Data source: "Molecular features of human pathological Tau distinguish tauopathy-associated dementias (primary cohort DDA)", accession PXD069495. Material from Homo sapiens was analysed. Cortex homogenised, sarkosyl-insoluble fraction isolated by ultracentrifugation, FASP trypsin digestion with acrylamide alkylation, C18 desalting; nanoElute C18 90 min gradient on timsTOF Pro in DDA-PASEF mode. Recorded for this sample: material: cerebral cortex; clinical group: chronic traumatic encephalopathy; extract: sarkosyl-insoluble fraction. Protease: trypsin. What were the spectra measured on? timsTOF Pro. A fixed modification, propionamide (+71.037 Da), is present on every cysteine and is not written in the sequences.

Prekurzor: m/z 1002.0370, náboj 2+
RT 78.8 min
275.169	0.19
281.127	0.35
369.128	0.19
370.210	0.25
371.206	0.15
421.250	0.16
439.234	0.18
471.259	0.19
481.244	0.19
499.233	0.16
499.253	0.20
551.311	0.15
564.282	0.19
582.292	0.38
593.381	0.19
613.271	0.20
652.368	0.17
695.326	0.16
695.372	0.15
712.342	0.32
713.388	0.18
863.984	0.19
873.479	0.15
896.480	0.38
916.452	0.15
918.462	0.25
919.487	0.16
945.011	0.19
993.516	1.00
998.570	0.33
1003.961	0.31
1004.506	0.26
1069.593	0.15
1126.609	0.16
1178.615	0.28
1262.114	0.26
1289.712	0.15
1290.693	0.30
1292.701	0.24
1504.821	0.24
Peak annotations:
* 275.169 = y2 +QK
* 551.311 = y4 +LY
* 652.368 = y5 +T
* 918.462 = y7 +HE
* 1178.615 = y9 +LF
* 1504.821 = y13
* 896.480 = y15^2 +CI
* 945.011 = y16^2 +P
* 499.233 = b4
* 613.271 = b6 +GG
* 712.342 = b7 +V
* 369.128 = b3-NH3
* 695.326 = b7-NH3
* 993.516 = prec-NH3^2
Assignment: NPCIGGVILFHETLYQK
Estimated confidence: 99%
Modifications: only the fixed ones; Theoretical neutral mass: 2002.0346 Da; Share of listed intensity explained: 41%; Backbone bonds with an ion: 10 of 16; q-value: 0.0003